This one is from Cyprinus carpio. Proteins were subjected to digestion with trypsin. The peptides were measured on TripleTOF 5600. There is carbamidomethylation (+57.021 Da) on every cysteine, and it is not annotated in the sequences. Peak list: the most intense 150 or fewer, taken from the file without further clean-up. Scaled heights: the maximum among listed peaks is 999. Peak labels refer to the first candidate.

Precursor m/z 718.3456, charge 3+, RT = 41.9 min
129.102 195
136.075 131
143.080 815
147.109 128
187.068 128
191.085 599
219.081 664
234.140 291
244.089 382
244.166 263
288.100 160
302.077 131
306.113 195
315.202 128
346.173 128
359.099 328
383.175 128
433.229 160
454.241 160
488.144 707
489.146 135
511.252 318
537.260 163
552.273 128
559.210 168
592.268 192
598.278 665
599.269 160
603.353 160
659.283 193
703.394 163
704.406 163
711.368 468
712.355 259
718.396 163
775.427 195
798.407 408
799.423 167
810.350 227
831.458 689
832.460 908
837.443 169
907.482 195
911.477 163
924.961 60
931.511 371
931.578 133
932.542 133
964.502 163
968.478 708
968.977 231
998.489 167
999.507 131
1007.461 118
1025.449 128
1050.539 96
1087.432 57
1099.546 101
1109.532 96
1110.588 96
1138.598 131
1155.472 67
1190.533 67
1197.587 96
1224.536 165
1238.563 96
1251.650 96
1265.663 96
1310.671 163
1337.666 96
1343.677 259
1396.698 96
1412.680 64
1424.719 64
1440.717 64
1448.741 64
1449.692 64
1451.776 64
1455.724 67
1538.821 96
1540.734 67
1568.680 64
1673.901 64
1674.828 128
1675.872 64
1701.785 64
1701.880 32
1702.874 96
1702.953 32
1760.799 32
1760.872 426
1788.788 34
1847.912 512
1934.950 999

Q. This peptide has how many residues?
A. Its length is 21 residues.

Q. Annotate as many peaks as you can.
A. y5 = 511.252 | y6 +S = 598.278 | y7 +L = 711.368 | y8 +S = 798.407 | y9 +L = 911.477 | y11 +TS = 1099.546 | y13 +PF = 1343.677 | y16++ +SSR = 837.443 | y17 +S = 1760.872 | y18 +S = 1847.912 | y19 +S = 1934.950 | b2 +SM = 219.081 | b3 +S = 306.113 | b8 = 810.350 | y1-H2O = 129.102 | b3-H2O = 288.100 | b12-H2O = 1224.536 | a2 = 191.085 | parent-H2O+++ = 712.355 | immonium Y = 136.075

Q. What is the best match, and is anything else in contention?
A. SMSSSSSRPFTSLSLSGGYSK (prob. 99%)